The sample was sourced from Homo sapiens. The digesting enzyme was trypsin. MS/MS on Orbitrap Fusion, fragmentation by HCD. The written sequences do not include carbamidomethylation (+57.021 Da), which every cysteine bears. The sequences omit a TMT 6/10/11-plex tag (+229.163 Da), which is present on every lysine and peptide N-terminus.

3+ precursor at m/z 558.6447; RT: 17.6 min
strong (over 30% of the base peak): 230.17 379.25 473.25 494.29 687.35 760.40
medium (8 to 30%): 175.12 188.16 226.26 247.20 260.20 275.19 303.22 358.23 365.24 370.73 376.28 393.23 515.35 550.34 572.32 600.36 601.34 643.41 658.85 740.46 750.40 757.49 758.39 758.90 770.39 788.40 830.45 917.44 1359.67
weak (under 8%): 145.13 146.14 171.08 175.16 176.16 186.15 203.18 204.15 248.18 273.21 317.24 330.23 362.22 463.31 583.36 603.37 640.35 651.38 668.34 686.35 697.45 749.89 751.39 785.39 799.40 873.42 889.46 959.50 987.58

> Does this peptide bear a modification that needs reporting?
Modifications to report: none.

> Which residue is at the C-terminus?
R = arginine.

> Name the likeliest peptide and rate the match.
QDVDTEPQKR
Confidence in the match: confident

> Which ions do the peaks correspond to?
| m/z | ion |
|---|---|
| 175.12 | y1 |
| 230.17 | cleaved tag |
| 330.23 | a1 |
| 358.23 | b1 |
| 370.73 | y4-NH3++ |
| 379.25 | y4++ |
| 473.25 | b2 |
| 494.29 | y6++ |
| 515.35 | y2-NH3 |
| 572.32 | b3 |
| 601.34 | y8++ |
| 643.41 | y3-NH3 |
| 658.85 | y9++ |
| 687.35 | b4 |
| 740.46 | y4-NH3 |
| 757.49 | y4 |
| 760.40 | a5 |
| 770.39 | b5-H2O |
| 788.40 | b5 |
| 917.44 | b6 |
| 987.58 | y6 |